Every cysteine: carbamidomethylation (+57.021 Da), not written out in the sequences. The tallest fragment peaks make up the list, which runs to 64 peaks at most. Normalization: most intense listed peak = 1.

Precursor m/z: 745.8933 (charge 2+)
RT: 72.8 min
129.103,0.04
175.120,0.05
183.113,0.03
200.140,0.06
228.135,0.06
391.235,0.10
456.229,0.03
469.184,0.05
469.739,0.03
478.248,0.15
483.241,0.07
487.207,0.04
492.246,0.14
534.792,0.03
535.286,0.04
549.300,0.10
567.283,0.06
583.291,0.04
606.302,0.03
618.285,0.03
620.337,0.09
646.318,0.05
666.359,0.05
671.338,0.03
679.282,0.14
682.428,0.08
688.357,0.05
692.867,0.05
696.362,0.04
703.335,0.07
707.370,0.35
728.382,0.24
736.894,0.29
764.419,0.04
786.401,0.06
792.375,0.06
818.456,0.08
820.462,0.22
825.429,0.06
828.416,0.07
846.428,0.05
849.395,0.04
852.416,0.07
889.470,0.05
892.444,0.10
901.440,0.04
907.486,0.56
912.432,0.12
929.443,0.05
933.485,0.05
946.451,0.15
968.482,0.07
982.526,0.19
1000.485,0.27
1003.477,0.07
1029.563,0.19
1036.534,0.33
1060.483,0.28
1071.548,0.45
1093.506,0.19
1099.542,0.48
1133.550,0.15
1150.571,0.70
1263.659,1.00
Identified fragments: y12 1263.659, y11 1150.571, y9 907.486, y7 707.370, y10 1036.534, prec-H2O^2 736.894, y8 820.462, y11-NH3 1133.550, y5 549.300, y6 620.337, a2 200.140, b5-NH3 567.283, b2 228.135, y9-H2O 889.470, y1 175.120, b6 671.338
Best candidate: QVLNESLSASSLSR
Confidence in the match: almost certain
Modified residues: none
Chemical formula: C61H107N19O24
Share of listed intensity explained: 46%
Backbone bonds with an ion: 9 of 13
Neutral mass: 1489.772 Da
Residues whose order the peaks leave open: Q1-V2, S10-S13

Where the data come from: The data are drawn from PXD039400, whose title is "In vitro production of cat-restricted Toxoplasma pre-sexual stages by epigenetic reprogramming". Species in the dataset: Homo sapiens and Toxoplasma gondii RH. Recorded for this sample: strain: RH AP2XII-1 mAID / AP2XI-2 mAID; material: infected human foreskin fibroblast cells; genotype: AP2XII-1 and AP2XI-2 conditional double knockdown (auxin-inducible degron); treatment: indole-3-acetic acid (AP2 depletion); time: 48 h; medium: DMEM with 10% fetal bovine serum. The proteins underwent trypsin digestion. Spectra were acquired on Q Exactive HF.